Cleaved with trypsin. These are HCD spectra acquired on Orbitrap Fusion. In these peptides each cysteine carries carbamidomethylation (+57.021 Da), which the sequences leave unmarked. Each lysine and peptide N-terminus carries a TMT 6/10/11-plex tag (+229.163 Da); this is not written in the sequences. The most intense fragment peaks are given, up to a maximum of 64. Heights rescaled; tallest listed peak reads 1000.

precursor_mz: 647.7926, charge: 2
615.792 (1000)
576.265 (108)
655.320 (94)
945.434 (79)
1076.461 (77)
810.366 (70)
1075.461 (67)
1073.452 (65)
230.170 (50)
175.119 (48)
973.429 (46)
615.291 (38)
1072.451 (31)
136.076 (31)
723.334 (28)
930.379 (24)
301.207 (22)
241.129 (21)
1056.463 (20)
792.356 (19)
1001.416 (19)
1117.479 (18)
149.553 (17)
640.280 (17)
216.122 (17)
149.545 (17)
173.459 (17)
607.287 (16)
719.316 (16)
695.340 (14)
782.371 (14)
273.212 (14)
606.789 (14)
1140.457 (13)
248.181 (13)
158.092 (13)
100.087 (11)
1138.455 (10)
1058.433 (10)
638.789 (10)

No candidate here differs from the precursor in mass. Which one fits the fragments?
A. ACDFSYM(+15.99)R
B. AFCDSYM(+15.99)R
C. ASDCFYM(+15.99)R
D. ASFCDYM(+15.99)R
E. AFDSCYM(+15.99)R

Pick A, ACDFSYM(+15.99)R. Matched fragment ions of the b and y series: 7 for A, 5 for B, 4 for C, 5 for D and 4 for E.

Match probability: 99%
Ion assignments: y1+ at 175.119; y5+ at 719.316; b1+ at 301.207; b3+ at 576.265; b4+ at 723.334; b5+ at 810.366; b6+ at 973.429; y1-NH3+ at 158.092; y5-CH4SO+ at 655.320; y7-CH4SO+ at 930.379; b5-H2O+ at 792.356; b7-CH4SO+ at 1056.463; a1+ at 273.212; a4+ at 695.340; a5+ at 782.371; a6+ at 945.434; precursor-CH4SO++ at 615.792; precursor-H2O++ at 638.789; imm Y at 136.076; cleaved tag at 230.170